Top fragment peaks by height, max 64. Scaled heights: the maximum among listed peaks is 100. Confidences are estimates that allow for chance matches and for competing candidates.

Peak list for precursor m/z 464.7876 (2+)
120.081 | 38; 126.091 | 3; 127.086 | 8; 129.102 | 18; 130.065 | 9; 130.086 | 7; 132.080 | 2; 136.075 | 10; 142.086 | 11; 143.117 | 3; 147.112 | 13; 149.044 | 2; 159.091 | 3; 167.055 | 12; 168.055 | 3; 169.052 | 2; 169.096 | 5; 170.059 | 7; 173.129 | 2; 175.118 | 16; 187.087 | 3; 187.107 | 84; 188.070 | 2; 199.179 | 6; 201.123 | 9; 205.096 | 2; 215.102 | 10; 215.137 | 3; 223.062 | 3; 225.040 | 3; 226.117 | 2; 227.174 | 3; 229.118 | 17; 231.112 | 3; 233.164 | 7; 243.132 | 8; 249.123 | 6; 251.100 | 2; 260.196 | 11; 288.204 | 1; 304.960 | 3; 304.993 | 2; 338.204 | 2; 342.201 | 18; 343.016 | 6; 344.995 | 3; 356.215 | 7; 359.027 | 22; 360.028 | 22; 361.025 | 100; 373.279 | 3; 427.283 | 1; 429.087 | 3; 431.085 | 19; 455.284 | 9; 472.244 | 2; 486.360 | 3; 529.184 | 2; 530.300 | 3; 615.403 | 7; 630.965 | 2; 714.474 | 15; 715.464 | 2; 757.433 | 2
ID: DVVELLIK
Reliability: 50%
Also possible: DVVELLLK (50%)
Assigned peaks under the best match: [(147.112, "y1"), (260.196, "y2"), (373.279, "y3"), (486.360, "y4"), (615.403, "y5"), (714.474, "y6"), (215.102, "b2"), (129.102, "y1-H2O"), (130.086, "y1-NH3"), (187.107, "a2"), (338.204, "ELL-H2O internal"), (342.201, "VEL internal"), (356.215, "ELL internal"), (455.284, "VELL internal")]

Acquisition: The sample analysed here came from Mus musculus. Recorded for this sample: material: male germ cells; fraction: fraction 2. Protein digestion was performed with trypsin. Recorded with HCD fragmentation (instrument: Q Exactive HF).